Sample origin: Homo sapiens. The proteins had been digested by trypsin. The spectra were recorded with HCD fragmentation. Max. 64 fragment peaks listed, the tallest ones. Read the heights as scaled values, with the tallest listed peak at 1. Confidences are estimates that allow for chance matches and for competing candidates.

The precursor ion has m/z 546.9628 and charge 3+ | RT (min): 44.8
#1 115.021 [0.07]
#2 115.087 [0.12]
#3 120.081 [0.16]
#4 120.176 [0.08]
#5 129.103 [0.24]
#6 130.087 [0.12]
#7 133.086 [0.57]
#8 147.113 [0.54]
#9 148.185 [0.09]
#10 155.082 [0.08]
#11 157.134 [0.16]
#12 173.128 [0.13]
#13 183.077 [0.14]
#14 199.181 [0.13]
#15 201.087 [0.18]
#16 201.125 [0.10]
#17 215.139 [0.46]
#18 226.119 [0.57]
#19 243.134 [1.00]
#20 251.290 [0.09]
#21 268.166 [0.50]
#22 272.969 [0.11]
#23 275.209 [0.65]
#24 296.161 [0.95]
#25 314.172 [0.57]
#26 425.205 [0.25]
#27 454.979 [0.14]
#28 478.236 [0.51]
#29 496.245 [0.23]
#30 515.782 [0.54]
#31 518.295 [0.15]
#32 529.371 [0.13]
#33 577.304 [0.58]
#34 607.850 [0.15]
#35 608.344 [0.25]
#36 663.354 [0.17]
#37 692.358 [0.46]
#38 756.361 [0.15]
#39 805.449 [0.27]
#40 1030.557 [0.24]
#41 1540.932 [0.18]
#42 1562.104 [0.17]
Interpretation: [Gln->pyro-Glu]-QALEALPQLSSGADKK
Estimated probability: 99%
Other possibilities: none in contention
Modifications: cyclisation to pyroglutamate on the N-terminus
Mass error: +2.5 ppm
Cleavages seen: 10 of 15
Source protein: Exocyst complex component 2 (EXOC2, Q96KP1)
Location: 879-894
Taxon: Homo sapiens
Measured neutral mass: 1637.867 Da
Labelled peaks: y1-H2O at 129.103, y1-NH3 at 130.087, y1 at 147.113, a2 at 155.082, internal LS-CO at 173.128, b2 at 183.077, internal EA at 201.087, internal LS at 201.125, internal LE-CO at 215.139, internal PQ at 226.119, internal LE at 243.134, a3 at 268.166, y2 at 275.209, b3 at 296.161, internal ALE at 314.172, b4 at 425.205, b5-H2O at 478.236, b5 at 496.245, y10^2+ at 515.782, y5 at 518.295, y13-H2O^2+ at 663.354, y7 at 692.358, y8 at 805.449, y10 at 1030.557